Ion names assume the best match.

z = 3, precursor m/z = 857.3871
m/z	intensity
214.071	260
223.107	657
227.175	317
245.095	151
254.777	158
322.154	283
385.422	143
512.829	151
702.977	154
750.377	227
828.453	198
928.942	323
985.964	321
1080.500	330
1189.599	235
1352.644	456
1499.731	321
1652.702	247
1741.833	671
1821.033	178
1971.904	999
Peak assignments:
- 1741.833: y15
- 223.107: a2
- 1352.644: y11
- 928.942: y16^2+
- 1499.731: y12
- 985.964: y17^2+
- 1189.599: y10
- 750.377: y12^2+
Possible peptides: {"YSYWNDGNAFYDDEKNLQSIK": "90%"}
PTMs: none | Error: -0.1 ppm | Cleavages seen: 6 of 20 | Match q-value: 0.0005 | Source protein: Tetratricopeptide repeat protein (SAMN05444388_109159, A0A1M5S7X6) | Organism: Flavobacterium johnsoniae | Observed mass: 2569.139 Da | Stretches of unproven order: Y1-W4, G7-A9, D12-K21

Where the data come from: Derived from Flavobacterium johnsoniae. The sample: strain: CJ1827 (streptomycin-resistant derivative of ATCC 17061); material: cell lysate; medium: Casitone Yeast Extract (CYE); extract: anti-GFP co-immunoprecipitation after DSSO cross-linking. Digest: trypsin. Spectra were acquired on Q Exactive Plus. The software merged each recognised isotope cluster into one peak at charge 1.